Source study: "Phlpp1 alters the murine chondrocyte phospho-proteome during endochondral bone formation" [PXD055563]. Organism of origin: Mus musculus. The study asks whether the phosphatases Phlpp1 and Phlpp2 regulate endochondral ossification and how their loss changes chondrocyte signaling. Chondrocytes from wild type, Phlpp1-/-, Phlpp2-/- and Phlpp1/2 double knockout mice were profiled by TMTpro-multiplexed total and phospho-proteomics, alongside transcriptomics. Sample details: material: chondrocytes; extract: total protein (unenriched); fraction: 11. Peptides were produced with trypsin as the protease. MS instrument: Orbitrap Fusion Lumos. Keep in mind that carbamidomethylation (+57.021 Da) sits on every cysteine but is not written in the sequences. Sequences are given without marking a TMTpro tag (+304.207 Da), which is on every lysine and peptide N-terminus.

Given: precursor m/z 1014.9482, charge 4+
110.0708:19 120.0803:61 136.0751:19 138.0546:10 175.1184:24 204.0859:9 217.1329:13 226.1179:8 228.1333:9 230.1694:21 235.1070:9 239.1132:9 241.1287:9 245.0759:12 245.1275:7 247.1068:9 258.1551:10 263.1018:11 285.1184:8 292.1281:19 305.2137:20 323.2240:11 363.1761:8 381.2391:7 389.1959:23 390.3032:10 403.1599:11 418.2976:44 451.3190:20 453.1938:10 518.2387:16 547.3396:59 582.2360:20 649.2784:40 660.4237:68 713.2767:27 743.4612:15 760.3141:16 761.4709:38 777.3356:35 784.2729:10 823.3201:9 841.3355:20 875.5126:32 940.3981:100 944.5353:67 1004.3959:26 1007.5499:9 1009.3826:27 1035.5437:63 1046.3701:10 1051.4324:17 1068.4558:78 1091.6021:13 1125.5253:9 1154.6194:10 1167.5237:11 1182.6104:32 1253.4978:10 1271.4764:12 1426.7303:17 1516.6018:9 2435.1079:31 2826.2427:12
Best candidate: LEITNCFPFPQHTEDDADFDEVQYQMEMM[+15.9949]R
Certainty: about even
Alternatives: LEITNCFPFPQHTEDDADFDEVQYQMEM[+15.9949]MR (about even)
Protein: Eukaryotic translation initiation factor 3 subunit H (Eif3h, Q91WK2)
Precursor neutral mass: 4055.764 Da
What each peak is (best match): 175.1184 y1, 453.1938 y3, 582.2360 y4, 713.2767 y5, 841.3355 y6, 1004.3959 y7, 418.2976 b1, 547.3396 b2, 660.4237 b3, 761.4709 b4, 875.5126 b5, 1035.5437 b6, 1182.6104 b7, 1426.7303 b9, 2435.1079 b18, 2826.2427 b21, 258.1551 y2-CH4SO, 389.1959 y3-CH4SO, 518.2387 y4-CH4SO, 649.2784 y5-CH4SO, 777.3356 y6-CH4SO, 823.3201 y6-H2O, 940.3981 y7-CH4SO, 1068.4558 y8-CH4SO, 1167.5237 y9-CH4SO, 743.4612 b4-H2O, 390.3032 a1, 1007.5499 a6, 1154.6194 a7, 217.1329 int(FP-CO), 226.1179 int(PQ), 228.1333 int(VQ), 235.1070 int(DF-CO), 239.1132 int(HT), 245.0759 int(ED), 245.1275 int(FP), 263.1018 int(DF), 292.1281 int(QY), 363.1761 int(PQH), 110.0708 imm(H), 120.0803 imm(F), 136.0751 imm(Y), 305.2137 intact tag